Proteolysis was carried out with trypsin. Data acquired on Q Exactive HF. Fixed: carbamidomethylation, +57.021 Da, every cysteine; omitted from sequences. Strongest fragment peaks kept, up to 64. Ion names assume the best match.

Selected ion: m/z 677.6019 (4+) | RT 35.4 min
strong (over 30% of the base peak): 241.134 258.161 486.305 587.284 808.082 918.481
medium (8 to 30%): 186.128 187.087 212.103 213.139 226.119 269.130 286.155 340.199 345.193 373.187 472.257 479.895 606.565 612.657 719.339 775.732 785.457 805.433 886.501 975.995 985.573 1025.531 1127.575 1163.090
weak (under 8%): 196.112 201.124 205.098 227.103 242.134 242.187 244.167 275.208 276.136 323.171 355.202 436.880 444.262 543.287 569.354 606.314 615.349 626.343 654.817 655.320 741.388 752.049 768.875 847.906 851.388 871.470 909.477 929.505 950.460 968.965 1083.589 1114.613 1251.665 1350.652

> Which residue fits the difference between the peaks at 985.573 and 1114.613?
The gap amounts to 129.040; the matching residue is glutamate (E) at residue mass 129.043.

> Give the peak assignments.
mz,ion
275.208,y2 +KK
486.305,y4 +PN
615.349,y5 +E
785.457,y7 +GL
886.501,y8 +T
985.573,y9 +V
1114.613,y10 +E
1251.665,y11 +H
626.343,y11(2+)
741.388,y13(2+) +TE
805.433,y14(2+) +K
1025.531,y18(2+)
1127.575,y20(2+) +GF
752.049,y20(3+)
1163.090,y21(2+) +A
775.732,y21(3+)
808.082,y22(3+) +P
606.314,y22(4+)
286.155,b2 +WV
258.161,a2
201.124,internal VT
205.098,internal GF
212.103,internal PN
226.119,internal PAG
227.103,internal EP
276.136,internal AGF
340.199,internal PNK
373.187,internal PAGF
606.565,y22(4+) iso1

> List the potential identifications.
WVPAGFIDPDKTEHEVTGLEPNKK
Reliability: almost certain